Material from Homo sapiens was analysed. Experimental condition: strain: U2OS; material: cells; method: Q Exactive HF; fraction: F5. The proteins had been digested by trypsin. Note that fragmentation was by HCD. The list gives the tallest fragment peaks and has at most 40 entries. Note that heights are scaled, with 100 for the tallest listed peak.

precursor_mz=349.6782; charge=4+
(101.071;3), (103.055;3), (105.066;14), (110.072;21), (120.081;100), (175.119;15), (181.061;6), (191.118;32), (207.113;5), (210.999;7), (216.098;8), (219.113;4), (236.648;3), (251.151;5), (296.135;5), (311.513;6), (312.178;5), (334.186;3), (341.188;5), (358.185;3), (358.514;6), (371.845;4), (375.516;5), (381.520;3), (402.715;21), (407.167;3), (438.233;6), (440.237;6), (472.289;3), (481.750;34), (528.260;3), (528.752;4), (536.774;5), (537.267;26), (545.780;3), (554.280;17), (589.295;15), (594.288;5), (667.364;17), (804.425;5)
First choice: AFSQSAHLNQHR 0.99
PTMs: none | Molecular formula: C59H90N22O18 | Explained intensity: 80% | Source protein: Zinc finger protein 713 (ZNF713, Q8N859) | Location: 406-417 | Organism: Homo sapiens
Ions assigned: {"y1 +R": 175.119, "y2 +H": 312.178, "y3 +Q": 440.237, "y4 +N": 554.280, "y5 +L": 667.364, "y5(2+)": 334.186, "y6 +H": 804.425, "y6(2+)": 402.715, "y7(2+) +A": 438.233, "y8(2+) +S": 481.750, "y9(2+) +Q": 545.780, "y10(2+) +S": 589.295, "b2 +AF": 219.113, "y9-H2O(2+)": 536.774, "y9-NH3(2+)": 537.267, "a2": 191.118, "int(SQ)": 216.098, "int(HL)": 251.151, "int(SAH)": 296.135, "Imm-Q": 101.071, "Imm-H": 110.072, "Imm-F": 120.081}